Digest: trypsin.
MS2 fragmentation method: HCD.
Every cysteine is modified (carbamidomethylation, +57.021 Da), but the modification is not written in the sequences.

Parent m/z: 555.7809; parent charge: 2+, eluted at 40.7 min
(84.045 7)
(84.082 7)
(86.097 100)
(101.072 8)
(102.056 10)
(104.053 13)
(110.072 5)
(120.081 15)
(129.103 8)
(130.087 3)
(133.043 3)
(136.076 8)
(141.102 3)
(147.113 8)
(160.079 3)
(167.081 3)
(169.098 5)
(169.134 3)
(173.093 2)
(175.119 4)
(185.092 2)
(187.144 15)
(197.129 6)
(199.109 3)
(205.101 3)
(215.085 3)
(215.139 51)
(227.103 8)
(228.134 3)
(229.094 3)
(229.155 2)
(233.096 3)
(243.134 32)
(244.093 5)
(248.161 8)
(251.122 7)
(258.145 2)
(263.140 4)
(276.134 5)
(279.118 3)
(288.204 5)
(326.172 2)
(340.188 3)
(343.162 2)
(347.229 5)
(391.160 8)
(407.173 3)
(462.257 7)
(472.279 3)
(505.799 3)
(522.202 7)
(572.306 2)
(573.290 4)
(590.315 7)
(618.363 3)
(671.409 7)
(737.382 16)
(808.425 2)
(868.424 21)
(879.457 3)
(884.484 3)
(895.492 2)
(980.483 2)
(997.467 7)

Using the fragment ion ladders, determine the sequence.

The neutral mass is 1109.547 Da for the 2+ precursor at m/z 555.7809.

y series, read from the C-terminus, beginning at water plus a proton (19.018):
y1 147.113: +128.095 = K
y2 248.161: +101.048 = T
y3 347.229: +99.068 = V
y4 462.257: +115.028 = D
y5 590.315: +128.058 = Q
y6 737.382: +147.067 = F
y7 868.424: +131.042 = M
y8 997.467: +129.043 = E
Taking the last y ion from MH+ leaves 113.09 = L/I

Match: LEMFQDVTK, calculated mass 1109.543 Da. Note that the steps do not separate L from I.

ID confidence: 99%
Interpreted peaks:
m/z 84.045: E-H2O immonium
m/z 84.082: K-NH3 immonium
m/z 86.097: L/I immonium
m/z 101.072: Q immonium
m/z 102.056: E immonium
m/z 104.053: M immonium
m/z 120.081: F immonium
m/z 129.103: y1-H2O
m/z 130.087: y1-NH3
m/z 147.113: y1
m/z 215.139: a2
m/z 243.134: b2
m/z 244.093: int(QD)
m/z 248.161: y2
m/z 251.122: int(MF-CO)
m/z 276.134: int(FQ)
m/z 279.118: int(MF)
m/z 343.162: int(QDV)
m/z 347.229: y3
m/z 391.160: int(FQD)
m/z 407.173: int(MFQ)
m/z 462.257: y4
m/z 522.202: int(MFQD)
m/z 572.306: y5-H2O
m/z 573.290: y5-NH3
m/z 590.315: y5
m/z 737.382: y6
m/z 868.424: y7
m/z 997.467: y8